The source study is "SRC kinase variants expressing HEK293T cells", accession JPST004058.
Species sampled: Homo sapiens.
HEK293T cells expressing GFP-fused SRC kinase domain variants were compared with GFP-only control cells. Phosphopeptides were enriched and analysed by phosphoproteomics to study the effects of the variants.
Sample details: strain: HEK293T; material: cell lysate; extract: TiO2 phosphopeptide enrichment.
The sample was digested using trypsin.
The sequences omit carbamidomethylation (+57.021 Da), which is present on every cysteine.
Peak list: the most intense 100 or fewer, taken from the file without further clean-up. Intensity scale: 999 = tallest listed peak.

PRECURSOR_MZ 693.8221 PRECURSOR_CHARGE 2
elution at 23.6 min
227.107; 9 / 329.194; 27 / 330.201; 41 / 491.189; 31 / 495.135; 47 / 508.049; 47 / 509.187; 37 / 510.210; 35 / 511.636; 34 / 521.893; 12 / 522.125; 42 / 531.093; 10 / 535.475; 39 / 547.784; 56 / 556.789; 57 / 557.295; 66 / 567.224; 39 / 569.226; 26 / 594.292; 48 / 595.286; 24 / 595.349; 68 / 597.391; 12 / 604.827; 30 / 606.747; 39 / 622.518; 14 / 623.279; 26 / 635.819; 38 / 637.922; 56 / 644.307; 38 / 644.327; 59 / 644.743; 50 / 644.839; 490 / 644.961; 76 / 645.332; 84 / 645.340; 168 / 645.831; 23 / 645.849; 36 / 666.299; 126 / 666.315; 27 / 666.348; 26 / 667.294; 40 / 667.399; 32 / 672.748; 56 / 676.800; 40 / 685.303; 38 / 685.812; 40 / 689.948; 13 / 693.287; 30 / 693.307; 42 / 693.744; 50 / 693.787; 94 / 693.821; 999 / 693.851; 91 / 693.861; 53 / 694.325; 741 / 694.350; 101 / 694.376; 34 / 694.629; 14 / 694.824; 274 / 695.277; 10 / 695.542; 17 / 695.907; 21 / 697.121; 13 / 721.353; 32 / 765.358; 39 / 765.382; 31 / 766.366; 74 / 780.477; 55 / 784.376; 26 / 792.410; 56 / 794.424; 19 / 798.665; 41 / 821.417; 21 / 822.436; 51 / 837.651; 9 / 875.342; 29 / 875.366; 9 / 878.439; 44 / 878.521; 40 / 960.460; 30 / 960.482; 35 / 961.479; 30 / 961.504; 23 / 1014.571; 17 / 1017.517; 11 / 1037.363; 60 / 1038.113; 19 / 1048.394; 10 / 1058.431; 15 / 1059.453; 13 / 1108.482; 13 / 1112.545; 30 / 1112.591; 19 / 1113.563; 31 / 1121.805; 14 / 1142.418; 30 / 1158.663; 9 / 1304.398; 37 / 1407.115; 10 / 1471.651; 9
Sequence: NCPHIVVGT[+79.9663]PGR
Assignment confidence: 99%
Modified residues: phosphorylation on T9 | Elemental formula: C55H92N19O19PS | Mass error: +1.5 ppm | Cleavages seen: 7 of 11 | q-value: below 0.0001 | Source protein: Spliceosome RNA helicase DDX39B (DDX39B, Q13838) | Position in protein: 164-175 | Protein's organism: Homo sapiens | Measured neutral mass: 1385.630 Da | Order not shown by the fragments: N1-C2, P3-H4, P10-R12
Explained peaks: y3 (329.19); b4-H2O (491.19); b4 (509.19); y4 (510.21); y10-H2O++ (547.78); y10++ (556.79); y10++ iso1 (557.30); y5 (567.22); p-H3PO4++ (644.84); p-H3PO4++ iso1 (645.34); y6 (666.30); y7-H3PO4 (667.40); p-NH3++ (685.30); b6 (721.35); y7 (765.36); y8-H3PO4 (780.48); y8 (878.44); b9-H3PO4 (960.48); b9-H3PO4 iso1 (961.48); y10-H3PO4 (1014.57); b9 (1058.43); y10 (1112.55)